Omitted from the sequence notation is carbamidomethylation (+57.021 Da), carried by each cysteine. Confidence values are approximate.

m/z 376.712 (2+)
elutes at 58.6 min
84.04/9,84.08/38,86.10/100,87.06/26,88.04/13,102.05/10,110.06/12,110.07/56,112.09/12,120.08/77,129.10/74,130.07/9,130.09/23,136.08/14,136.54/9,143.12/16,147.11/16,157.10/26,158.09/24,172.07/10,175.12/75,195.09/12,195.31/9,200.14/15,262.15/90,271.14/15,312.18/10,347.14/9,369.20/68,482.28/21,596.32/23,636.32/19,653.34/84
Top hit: VGNIGHR, very strong
PTMs: none; Monoisotopic mass: 751.4089 Da; Backbone bonds with an ion: 6 of 6; Protein: Coenzyme A biosynthesis bifunctional protein CoaBC (dfp, Q1LJB6); Protein positions: 348-354; Protein's organism: Cupriavidus metallidurans; Termini: one end was not made by the enzyme; Order taken from the database: none
Fragment assignments: {"Imm-L/I": 86.10, "y6": 653.34, "y1": 175.12, "a2": 129.10, "y3": 369.20, "Imm-H": 110.07, "b2": 157.10, "Imm-N": 87.06, "y1-NH3": 158.09, "y5": 596.32, "y4": 482.28, "y6-NH3": 636.32, "b3": 271.14, "GH internal": 195.09, "Imm-R-NH3": 112.09, "GN internal": 172.07, "y2": 312.18}

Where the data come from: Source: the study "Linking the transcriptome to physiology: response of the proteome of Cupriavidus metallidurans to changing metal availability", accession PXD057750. Material from Cupriavidus metallidurans CH34 was analysed. Sample conditions: medium: Tris-buffered mineral salt medium with sodium gluconate. Enzyme used for proteolysis: trypsin. The fragmentation method was HCD, and the measurements were made on Orbitrap Exploris 480.